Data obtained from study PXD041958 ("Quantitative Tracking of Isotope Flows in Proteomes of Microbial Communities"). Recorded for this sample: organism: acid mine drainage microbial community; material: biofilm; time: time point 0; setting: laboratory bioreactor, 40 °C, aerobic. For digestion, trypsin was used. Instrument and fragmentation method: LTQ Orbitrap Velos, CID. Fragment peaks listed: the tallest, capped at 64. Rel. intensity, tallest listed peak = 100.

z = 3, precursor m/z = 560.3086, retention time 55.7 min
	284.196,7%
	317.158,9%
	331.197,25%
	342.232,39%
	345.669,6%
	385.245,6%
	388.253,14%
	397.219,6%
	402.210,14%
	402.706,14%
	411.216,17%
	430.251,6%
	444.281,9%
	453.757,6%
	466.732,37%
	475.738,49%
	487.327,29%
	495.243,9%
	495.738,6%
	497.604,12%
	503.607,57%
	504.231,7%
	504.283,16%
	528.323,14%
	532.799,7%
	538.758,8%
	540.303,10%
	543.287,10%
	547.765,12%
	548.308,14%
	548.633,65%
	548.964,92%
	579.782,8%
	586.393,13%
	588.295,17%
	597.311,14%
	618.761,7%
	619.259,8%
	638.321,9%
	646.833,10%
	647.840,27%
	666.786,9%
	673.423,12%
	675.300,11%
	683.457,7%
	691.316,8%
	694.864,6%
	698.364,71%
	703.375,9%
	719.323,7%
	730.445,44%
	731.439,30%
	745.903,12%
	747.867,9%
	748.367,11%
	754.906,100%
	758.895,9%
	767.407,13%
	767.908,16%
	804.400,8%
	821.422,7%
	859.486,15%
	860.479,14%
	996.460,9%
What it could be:
  GILTTEEHDPVALRK, probability 0.99
Modifications: none; Monoisotopic mass: 1677.9050 Da; Precursor error: -0.6 ppm; Matched intensity: 30%
Annotation: 683.46 = y6; 342.23 = y6++; 532.80 = y9++; 597.31 = y10++; 647.84 = y11++; 698.36 = y12++; 754.91 = y13++; 503.61 = y13+++; 284.20 = b3; 385.25 = b4; 996.46 = b9; 745.90 = y13-H2O++